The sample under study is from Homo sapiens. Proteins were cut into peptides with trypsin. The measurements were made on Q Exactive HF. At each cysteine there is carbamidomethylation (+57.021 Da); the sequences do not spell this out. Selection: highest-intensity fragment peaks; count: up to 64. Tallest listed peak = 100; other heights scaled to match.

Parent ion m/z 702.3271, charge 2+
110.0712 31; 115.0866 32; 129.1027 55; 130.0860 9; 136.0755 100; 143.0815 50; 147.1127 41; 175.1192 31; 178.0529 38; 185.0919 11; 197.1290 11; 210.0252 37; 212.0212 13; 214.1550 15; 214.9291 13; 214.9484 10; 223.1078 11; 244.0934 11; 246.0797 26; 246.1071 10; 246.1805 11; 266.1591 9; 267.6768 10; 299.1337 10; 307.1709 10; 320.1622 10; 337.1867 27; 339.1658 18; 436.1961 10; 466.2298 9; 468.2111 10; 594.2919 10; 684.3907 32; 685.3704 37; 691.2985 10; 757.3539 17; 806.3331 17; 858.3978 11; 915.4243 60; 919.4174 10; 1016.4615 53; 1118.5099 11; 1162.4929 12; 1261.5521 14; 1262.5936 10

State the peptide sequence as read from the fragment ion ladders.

The precursor at m/z 702.3271 with charge 2+ has a neutral mass of 1402.640 Da.

y ladder as read from the C-terminus, with water plus a proton (19.018) as the base:
y1 147.1127: +128.0949 = K
y2 337.1867: +190.0740 = W(+3.99)
y3 466.2298: +129.0431 = E
y4 594.2919: +128.0621 = Q
y5 757.3539: +163.0620 = Y
y6 858.3978: +101.0439 = T
y7 915.4243: +57.0265 = G
y8 1016.4615: +101.0372 = T
y(n) 1261.5521: +245.0906 = a gap that could be M + N
Beyond the last y ion, up to the whole peptide (MH+): 142.09 = a gap that this step does not resolve

Combined: {142.09}{245.0906}TGTYQEW[Trp->Kynurenin]K. These steps give only the mass of each gap.

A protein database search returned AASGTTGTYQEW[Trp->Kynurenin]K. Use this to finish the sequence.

AA accounts for the 142.09 gap (calc. 142.074).
SGT accounts for the 245.0906 gap (calc. 245.101).
Its calculated mass is 1402.636 Da, and the precursor gives 1402.640.

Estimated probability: 0.90
Assignments: a2 115.0866 | y1-H2O 129.1027 | y1-NH3 130.0860 | imm Y 136.0755 | b2 143.0815 | y1 147.1127 | internal SGT 246.1071 | y2-NH3 320.1622 | y2 337.1867 | y3 466.2298 | y4 594.2919 | y5 757.3539 | y6 858.3978 | y7 915.4243 | y8 1016.4615 | y11 1261.5521